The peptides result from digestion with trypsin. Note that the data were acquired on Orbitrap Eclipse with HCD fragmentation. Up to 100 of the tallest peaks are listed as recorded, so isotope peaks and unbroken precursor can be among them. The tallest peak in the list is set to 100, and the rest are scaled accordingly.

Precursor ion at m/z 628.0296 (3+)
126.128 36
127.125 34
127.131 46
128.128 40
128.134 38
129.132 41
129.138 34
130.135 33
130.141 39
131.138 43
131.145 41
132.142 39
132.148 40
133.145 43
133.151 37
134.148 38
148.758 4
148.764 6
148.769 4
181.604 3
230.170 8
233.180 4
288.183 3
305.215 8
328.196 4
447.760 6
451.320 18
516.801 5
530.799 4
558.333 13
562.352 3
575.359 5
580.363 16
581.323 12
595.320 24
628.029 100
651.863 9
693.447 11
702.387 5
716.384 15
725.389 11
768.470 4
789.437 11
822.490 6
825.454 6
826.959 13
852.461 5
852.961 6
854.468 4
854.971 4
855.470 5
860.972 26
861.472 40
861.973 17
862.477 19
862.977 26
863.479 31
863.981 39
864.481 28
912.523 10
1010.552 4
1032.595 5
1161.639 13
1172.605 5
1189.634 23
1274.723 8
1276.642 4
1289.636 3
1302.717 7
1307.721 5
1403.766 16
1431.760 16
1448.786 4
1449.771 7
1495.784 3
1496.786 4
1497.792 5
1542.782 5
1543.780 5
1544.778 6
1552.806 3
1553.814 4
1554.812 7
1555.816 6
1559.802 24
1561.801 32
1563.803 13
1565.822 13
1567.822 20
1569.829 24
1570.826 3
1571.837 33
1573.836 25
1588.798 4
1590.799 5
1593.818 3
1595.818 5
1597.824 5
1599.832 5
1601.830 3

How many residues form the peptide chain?
Residues: 11.

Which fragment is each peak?
y1 +K[+304.2071] 451.320; y2 +E 580.363; y3 +L 693.447; y4 +E 822.490; y6 +GM 1010.552; y9 +PLS 1307.721; b2 +[+304.2071]-NR 575.359; b2++ 288.183; b7++ 530.799; b8 +E 1189.634; b8++ 595.320; b9 +L 1302.717; b9++ 651.863; b10 +E 1431.760; b10++ 716.384; y2-H2O 562.352; b2-NH3 558.333; b3-NH3++ 328.196; b4-NH3 768.470; b6-NH3 912.523; b8-NH3 1172.605; a8 1161.639; a9 1274.723; a10 1403.766; prec+++ 628.029; tag ion 305.215; reporter ion 126.128; reporter ion 127.125; reporter ion 127.131; reporter ion 128.128; reporter ion 128.134; reporter ion 129.132; reporter ion 129.138; reporter ion 130.135; reporter ion 130.141; reporter ion 131.138; reporter ion 131.145; reporter ion 132.142; reporter ion 132.148; reporter ion 133.145; reporter ion 133.151; reporter ion 134.148

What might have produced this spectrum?
[+304.2071]-NRPLSGMELEK[+304.2071] (0.99)